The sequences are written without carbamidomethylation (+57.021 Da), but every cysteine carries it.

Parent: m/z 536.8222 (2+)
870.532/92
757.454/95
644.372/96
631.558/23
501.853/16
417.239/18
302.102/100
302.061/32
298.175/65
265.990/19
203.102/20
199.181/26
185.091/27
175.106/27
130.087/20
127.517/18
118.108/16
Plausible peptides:
  TTLINLLER - 0.99
PTMs: none | Error: +1.0 ppm | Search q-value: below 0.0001 | Observed mass: 1071.630 Da
Interpreted peaks: [(417.239, "y(3)"), (644.372, "y(5)"), (757.454, "y(6)"), (870.532, "y(7)"), (203.102, "b(2)"), (185.091, "b(2)-H2O"), (298.175, "b(3)-H2O"), (175.106, "a(2)")]

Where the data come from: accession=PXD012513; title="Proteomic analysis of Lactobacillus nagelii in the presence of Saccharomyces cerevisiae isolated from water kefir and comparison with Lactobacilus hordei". Conditions of this sample: organism: Liquorilactobacillus hordei; strain: TMW 1.1822; material: whole culture cells; treatment: none (single culture); time: 10 hour; medium: water kefir medium. The digesting enzyme was trypsin. Setup: Q Exactive HF, HCD.